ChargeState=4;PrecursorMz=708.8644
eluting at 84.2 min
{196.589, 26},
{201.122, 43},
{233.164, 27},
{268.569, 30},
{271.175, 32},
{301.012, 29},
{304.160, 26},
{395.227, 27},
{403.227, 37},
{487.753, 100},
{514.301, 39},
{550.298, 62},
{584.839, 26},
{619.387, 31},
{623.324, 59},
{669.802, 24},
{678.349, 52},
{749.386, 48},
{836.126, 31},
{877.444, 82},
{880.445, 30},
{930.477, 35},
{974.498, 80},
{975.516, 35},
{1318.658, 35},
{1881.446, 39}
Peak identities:
201.122,int(SL)
271.175,b3
304.160,y2
395.227,int(PPSL)
403.227,y3
487.753,y9++
514.301,b5-NH3
550.298,y4
678.349,y5
749.386,y6
877.444,y8
880.445,b8
974.498,y9
Peptide candidates:
1) KAALFADYTAQHPPSLFPGAAQFVER, high
Calculated mass: 2831.4395 Da; Backbone bonds with an ion: 9 of 25; From protein: Putative beta-phosphoglucomutase (NITMOv2_4521, A0A0K2GIX6); Protein positions: 76-101; Taxon: Nitrospira moscoviensis; Measured neutral mass: 2831.428 Da; Stretches of unproven order: K1-A3, L4-Y8, T9-F17, G19-A20, E25-R26

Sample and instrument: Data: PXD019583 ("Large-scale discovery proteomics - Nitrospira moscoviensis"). The sample comes from Nitrospira moscoviensis. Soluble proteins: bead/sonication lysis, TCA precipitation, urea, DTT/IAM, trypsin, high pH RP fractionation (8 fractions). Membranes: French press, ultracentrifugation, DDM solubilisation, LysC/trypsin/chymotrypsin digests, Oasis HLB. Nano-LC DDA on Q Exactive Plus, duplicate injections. The sample: run type: fraction series; strain: M-1; genome: NZ_CP011801.1; material: cells; medium: NOB mineral salts medium with nitrite; setting: membrane bioreactor, steady state; extract: soluble protein fraction, high pH reversed-phase fractionated; fraction: high pH fraction 7. Cleavage enzyme: trypsin.